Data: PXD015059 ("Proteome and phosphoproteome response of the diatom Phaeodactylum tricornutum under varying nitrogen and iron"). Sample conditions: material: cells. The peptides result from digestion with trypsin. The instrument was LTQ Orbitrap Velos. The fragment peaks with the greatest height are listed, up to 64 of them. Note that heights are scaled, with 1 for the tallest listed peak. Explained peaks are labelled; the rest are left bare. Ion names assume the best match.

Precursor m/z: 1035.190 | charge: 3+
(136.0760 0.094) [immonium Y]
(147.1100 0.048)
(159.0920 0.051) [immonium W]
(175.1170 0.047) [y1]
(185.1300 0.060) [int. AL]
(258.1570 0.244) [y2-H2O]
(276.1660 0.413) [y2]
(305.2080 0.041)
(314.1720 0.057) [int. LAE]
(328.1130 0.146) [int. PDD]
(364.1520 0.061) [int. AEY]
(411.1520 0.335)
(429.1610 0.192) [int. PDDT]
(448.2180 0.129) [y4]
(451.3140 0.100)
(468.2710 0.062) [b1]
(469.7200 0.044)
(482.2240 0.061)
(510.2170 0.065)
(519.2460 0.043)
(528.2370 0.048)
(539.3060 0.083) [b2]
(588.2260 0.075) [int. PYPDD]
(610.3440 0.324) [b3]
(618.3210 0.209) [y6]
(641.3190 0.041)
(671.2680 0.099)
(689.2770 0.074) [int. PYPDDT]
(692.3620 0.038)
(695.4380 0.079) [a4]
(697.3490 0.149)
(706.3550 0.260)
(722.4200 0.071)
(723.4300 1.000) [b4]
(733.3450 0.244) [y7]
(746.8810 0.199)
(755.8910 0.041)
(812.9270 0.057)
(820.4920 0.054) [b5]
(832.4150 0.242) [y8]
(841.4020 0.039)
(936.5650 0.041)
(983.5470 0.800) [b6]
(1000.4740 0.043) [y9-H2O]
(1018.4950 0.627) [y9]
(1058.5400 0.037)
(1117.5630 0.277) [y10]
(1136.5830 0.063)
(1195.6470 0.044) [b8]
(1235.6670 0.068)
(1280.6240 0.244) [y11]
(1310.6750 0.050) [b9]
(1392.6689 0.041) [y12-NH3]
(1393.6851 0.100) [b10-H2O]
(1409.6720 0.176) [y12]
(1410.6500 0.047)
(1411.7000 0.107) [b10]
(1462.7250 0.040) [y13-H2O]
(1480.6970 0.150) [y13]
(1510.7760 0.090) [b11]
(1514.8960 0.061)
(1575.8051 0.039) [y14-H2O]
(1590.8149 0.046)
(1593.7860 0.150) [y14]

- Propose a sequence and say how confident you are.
  (itraq8)-YAALPYPDDTVLAEYVWVDAVGN(deam)TR [99%]

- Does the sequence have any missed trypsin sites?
  None were missed.

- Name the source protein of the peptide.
  Uncharacterized protein (PTTT1_LOCUS15413, A0A8J9TA02), residues 53 to 77.

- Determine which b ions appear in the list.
  b1, b2, b3, b4, b5, b6, b8, b9, b10 and b11.

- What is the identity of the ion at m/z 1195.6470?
  The peak at m/z 1195.6470 is b8: the first 8 residues (YAALPYPD), charge 1+.